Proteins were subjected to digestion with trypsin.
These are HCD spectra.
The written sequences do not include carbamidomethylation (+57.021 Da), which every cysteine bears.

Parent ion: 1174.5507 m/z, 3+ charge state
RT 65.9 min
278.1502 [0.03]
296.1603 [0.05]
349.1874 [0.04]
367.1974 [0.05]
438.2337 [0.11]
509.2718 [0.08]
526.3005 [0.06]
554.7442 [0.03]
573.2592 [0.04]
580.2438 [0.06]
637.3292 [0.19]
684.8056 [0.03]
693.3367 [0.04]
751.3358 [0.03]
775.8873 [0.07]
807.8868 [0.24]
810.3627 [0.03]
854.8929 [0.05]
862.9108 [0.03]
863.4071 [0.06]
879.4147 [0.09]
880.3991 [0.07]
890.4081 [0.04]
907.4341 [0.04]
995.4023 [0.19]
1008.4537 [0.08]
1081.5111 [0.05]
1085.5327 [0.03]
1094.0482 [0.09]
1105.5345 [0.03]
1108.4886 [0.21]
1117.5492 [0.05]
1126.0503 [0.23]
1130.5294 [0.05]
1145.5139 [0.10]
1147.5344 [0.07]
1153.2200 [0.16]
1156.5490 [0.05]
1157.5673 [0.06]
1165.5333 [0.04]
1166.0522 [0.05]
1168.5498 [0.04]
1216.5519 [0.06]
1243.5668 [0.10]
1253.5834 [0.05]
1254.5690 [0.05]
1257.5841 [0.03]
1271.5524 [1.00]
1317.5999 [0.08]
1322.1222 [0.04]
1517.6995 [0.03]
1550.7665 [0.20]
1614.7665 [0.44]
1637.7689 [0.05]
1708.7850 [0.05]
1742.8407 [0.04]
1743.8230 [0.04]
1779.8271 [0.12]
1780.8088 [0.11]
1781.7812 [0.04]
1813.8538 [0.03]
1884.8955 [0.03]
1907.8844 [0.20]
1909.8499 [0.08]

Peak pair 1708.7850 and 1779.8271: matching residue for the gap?
Peak-to-peak difference 71.0421; matches alanine (A), residue mass 71.0371.

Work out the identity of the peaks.
m/z 278.1502: PPT-18 internal
m/z 296.1603: PPT internal
m/z 367.1974: PPTA internal
m/z 438.2337: PPTAA internal
m/z 509.2718: PPTAAA internal
m/z 554.7442: b9^2
m/z 573.2592: y9^2
m/z 580.2438: y5
m/z 684.8056: b11^2
m/z 693.3367: y6
m/z 751.3358: b6
m/z 775.8873: y14-64^2
m/z 807.8868: y14^2
m/z 810.3627: b14-18^2
m/z 854.8929: b15^2
m/z 862.9108: y15-18^2
m/z 863.4071: y15-17^2
m/z 879.4147: y7
m/z 890.4081: b16^2
m/z 907.4341: y16^2
m/z 995.4023: b8
m/z 1008.4537: y8
m/z 1081.5111: y9-64
m/z 1094.0482: y21-64^2
m/z 1108.4886: b9
m/z 1117.5492: y21-17^2
m/z 1126.0503: y21^2
m/z 1145.5139: y9
m/z 1153.2200: prec-64^3
m/z 1168.5498: prec-18^3
m/z 1216.5519: y10
m/z 1257.5841: b23^2
m/z 1271.5524: b10
m/z 1317.5999: y11
m/z 1322.1222: b24^2
m/z 1517.6995: y13
m/z 1550.7665: y14-64
m/z 1614.7665: y14
m/z 1708.7850: b15
m/z 1742.8407: y15
m/z 1779.8271: b16
m/z 1813.8538: y16
m/z 1884.8955: y17
m/z 1907.8844: b17

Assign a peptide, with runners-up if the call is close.
RSESYQEDIYPPTAAAQPSLTAHEWLSGM(ox)NR, 0.99

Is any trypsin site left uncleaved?
1; cleavage was missed after R1.

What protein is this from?
Coronin-2A (Coro2a, Q8C0P5), residues 360 to 390.